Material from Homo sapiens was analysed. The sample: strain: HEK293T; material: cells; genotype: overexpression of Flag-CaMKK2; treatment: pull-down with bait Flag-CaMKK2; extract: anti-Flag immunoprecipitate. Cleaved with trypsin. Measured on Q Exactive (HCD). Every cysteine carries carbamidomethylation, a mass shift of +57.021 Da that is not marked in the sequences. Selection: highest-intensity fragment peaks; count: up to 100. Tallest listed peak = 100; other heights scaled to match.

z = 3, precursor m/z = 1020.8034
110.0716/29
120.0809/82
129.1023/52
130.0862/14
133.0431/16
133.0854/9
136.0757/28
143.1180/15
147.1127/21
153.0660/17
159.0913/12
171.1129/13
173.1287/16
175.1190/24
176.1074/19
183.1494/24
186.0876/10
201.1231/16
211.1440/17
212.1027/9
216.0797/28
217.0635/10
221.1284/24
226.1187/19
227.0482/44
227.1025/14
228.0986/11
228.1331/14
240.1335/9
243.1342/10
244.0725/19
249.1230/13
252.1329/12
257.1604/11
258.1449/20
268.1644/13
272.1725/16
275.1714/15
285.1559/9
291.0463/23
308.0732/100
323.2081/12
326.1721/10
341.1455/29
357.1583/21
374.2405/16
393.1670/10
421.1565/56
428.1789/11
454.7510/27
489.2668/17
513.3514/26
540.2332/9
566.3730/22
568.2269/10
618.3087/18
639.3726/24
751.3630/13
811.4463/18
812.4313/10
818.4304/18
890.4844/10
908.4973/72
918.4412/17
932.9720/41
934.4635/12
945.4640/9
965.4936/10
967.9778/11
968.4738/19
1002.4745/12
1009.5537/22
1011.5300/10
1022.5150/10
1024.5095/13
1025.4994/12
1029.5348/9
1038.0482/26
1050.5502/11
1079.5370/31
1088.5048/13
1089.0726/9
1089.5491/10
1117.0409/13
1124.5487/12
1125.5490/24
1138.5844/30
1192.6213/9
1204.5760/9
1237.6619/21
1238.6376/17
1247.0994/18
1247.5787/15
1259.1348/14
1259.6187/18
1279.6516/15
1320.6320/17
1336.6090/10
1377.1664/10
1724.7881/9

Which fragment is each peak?
147.11: y1; 275.17: y2; 374.24: y3; 489.27: y4; 618.31: y5; 818.43: y7; 965.49: y8; 1022.52: y9; 1079.54: y10; 1192.62: y11; 1279.65: y12; 1724.79: y16; 1124.55: y21^2+; 1247.10: y24^2+; 1320.63: y25^2+; 1377.17: y26^2+; 918.44: y26^3+; 308.07: b2; 421.16: b3; 568.23: b4; 1336.61: b12; 129.10: y1-H2O; 130.09: y1-NH3; 257.16: y2-H2O; 258.14: y2-NH3; 357.16: b3-CH4SO; 133.04: a1; 393.17: a3; 540.23: a4; 228.13: internal-LGG; 110.07: immonium H; 120.08: immonium F

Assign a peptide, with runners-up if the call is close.
CM[Oxidation]LFSSALVSSHSDNESLGGFSIEDVQK
ID confidence: confident
Runners-up: none